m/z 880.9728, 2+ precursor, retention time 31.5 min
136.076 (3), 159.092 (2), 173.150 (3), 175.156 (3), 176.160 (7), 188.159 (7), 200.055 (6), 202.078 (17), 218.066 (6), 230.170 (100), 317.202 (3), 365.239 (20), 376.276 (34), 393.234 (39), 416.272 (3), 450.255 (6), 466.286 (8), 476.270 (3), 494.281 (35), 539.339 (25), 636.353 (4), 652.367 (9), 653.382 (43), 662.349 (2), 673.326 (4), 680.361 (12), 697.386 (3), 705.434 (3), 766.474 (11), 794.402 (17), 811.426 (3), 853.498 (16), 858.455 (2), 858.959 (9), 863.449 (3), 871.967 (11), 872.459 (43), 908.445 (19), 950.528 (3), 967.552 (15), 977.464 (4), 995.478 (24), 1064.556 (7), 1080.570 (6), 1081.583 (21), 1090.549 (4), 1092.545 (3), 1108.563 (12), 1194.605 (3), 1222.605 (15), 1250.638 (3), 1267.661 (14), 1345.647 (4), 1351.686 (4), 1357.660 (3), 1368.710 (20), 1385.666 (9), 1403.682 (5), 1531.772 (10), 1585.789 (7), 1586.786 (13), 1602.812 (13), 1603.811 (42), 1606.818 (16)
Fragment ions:
| m/z | ion |
|---|---|
| 376.276 | y1 +K[TMT6plex] |
| 539.339 | y2 +Y |
| 653.382 | y3 +N |
| 853.498 | y5 +SI |
| 1081.583 | y7 +NN |
| 1267.661 | y8 +W |
| 1368.710 | y9 +T |
| 393.234 | b1 +[TMT6plex]-Y |
| 494.281 | b2 +T |
| 680.361 | b3 +W |
| 794.402 | b4 +N |
| 908.445 | b5 +N |
| 995.478 | b6 +S |
| 1108.563 | b7 +I |
| 1222.605 | b8 +N |
| 1385.666 | b9 +Y |
| 636.353 | y3-NH3 |
| 1064.556 | y7-NH3 |
| 1250.638 | y8-NH3 |
| 1351.686 | y9-NH3 |
| 476.270 | b2-H2O |
| 662.349 | b3-H2O |
| 977.464 | b6-H2O |
| 1090.549 | b7-H2O |
| 365.239 | a1 |
| 466.286 | a2 |
| 652.367 | a3 |
| 1080.570 | a7 |
| 1194.605 | a8 |
| 871.967 | parent-H2O++ |
| 872.459 | parent-NH3++ |
| 136.076 | imm Y |
| 159.092 | imm W |
| 230.170 | whole tag |
Proposed sequence: [TMT6plex]-YTWNNSINYK[TMT6plex] 99%
Molecular formula: C76[13C]8H123N17[15N]2O22
Calculated mass: 1759.9299 Da
Matched intensity: 72%
Backbone bonds with an ion: 9 of 9
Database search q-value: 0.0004
Source protein: SusC/RagA family TonB-linked outer membrane protein (EU348_04210, A0A411DJ50)
Neutral mass: 1759.931 Da
Termini: one end was not made by the enzyme

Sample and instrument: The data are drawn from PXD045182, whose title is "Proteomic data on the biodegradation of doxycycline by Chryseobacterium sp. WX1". Species of origin: Chryseobacterium sp. P567. Proteins were digested with trypsin. Setup: Orbitrap Exploris 480, HCD.